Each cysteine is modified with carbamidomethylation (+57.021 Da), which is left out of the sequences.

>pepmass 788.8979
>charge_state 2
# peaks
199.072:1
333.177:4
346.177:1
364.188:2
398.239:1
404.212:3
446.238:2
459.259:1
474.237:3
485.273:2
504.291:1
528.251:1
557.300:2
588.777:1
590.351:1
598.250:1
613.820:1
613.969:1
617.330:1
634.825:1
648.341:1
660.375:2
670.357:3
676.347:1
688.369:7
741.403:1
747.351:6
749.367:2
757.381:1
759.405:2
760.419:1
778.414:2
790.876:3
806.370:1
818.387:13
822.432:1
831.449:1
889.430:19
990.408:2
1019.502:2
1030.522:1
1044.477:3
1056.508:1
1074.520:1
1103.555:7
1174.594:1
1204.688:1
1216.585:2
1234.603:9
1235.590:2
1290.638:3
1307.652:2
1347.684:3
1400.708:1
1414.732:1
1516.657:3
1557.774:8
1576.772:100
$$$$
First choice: ASAIMK[hydroxyisobutyryl]AADEVAEGK (0.90)
Elemental formula: C66H113N17O25S
Error: -0.1 ppm
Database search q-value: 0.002
Precursor neutral mass: 1575.781 Da
Residues whose order the peaks leave open: A1-A3, D9-E10, E13-K15
Peak labels:
mz,ion
889.430,y9
818.387,y8
1234.603,y11
1103.555,y10
688.369,b6
747.351,y7
333.177,y3
670.357,b6-H2O
404.212,y4
474.237,b5
1347.684,y12
759.405,b7
660.375,a6
485.273,y5-H2O
1216.585,y11-H2O
741.403,b7-H2O
1074.520,b10
1056.508,b10-H2O
1400.708,y13-H2O

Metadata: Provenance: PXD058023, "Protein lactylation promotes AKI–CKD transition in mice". Sample: Mus musculus. Digestion of the proteins employed trypsin. Instrument used: timsTOF Pro. Note that fragments of known charge are reported as if singly charged.